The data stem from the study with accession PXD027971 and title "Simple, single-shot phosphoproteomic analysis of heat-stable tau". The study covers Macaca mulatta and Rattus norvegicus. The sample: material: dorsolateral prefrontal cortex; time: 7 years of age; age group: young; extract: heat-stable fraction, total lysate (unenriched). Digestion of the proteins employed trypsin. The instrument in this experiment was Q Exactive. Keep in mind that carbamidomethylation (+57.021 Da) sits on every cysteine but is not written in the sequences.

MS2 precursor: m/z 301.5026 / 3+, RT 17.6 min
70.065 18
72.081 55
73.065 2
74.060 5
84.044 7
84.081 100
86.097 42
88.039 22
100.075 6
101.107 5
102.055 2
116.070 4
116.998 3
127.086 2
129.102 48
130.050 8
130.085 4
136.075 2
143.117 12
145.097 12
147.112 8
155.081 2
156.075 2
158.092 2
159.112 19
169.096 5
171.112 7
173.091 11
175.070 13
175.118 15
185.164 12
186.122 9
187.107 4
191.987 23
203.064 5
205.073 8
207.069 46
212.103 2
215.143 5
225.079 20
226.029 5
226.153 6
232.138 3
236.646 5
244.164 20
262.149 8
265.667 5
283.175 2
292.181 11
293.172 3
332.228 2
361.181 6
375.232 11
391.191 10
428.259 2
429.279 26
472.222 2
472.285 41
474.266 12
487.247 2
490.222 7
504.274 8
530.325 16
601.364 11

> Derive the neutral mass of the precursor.
901.486 Da, calculated as (m/z − 1.00728) × 3.

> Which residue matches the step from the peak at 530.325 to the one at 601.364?
The difference is 71.039, which corresponds to alanine (A), residue mass 71.037.

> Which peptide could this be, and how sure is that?
DSVATGKPK
Confidence: confident
Also possible: none close

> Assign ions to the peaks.
m/z 70.065: Imm-P
m/z 72.081: Imm-V
m/z 74.060: y1++
m/z 84.081: Imm-K-NH3
m/z 88.039: a1
m/z 101.107: Imm-K
m/z 129.102: y1-H2O
m/z 130.085: y1-NH3
m/z 147.112: y1
m/z 175.070: a2
m/z 203.064: b2
m/z 215.143: y4++
m/z 226.153: y2-H2O
m/z 244.164: y2
m/z 265.667: y5++
m/z 283.175: GKP internal
m/z 292.181: y6-H2O++
m/z 429.279: y4
m/z 530.325: y5
m/z 601.364: y6